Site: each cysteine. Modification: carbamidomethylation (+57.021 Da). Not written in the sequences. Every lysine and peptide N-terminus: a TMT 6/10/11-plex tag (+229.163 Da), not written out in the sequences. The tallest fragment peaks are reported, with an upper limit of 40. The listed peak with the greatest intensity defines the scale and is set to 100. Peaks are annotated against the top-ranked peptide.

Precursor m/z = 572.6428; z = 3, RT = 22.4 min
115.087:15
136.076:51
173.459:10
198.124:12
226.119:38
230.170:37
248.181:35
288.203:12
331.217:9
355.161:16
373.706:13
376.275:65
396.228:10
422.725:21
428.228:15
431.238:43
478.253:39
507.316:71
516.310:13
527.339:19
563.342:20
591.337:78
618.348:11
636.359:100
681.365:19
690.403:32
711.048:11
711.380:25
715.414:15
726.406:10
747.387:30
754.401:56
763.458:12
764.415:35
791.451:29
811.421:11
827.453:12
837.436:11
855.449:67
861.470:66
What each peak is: 376.275 = y1 +K | 507.316 = y2 +M | 636.359 = y3 +E | 764.415 = y4 +Q | 861.470 = y5 +P | 431.238 = y5 2+ | 331.217 = b1 +T | 478.253 = b2 +M(+15.99) | 591.337 = b3 +L | 754.401 = b4 +Y | 855.449 = b5 +T | 618.348 = y3-H2O | 747.387 = y4-NH3 | 373.706 = y4-H2O 2+ | 422.725 = y5-NH3 2+ | 527.339 = b3-CH4SO | 690.403 = b4-CH4SO | 791.451 = b5-CH4SO | 837.436 = b5-H2O | 563.342 = a3 | 726.406 = a4 | 827.453 = a5 | 198.124 = int(PQ-CO) | 226.119 = int(PQ) | 355.161 = int(PQE) | 136.076 = immonium Y | 230.170 = tag ion
Possible peptides:
1. TM(+15.99)LYTPQEMK [near certain]
Molecular formula: C70[13C]8H128N14[15N]2O22S2
Monoisotopic mass: 1714.9040 Da
Precursor mass error: +1.5 ppm
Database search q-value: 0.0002
From protein: RuvB-like 1 (RUVBL1, Q9Y265)
Residues: 363-372
Protein's organism: Homo sapiens
Residues the ladder does not order: none

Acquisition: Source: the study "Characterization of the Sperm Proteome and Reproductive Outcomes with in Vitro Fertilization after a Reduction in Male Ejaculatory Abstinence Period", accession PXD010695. The biological material was derived from Homo sapiens. Recorded for this sample: material: sperm from semen; clinical group: normal. Digestion of the proteins employed trypsin. Spectra from Orbitrap Fusion, fragmentation method HCD.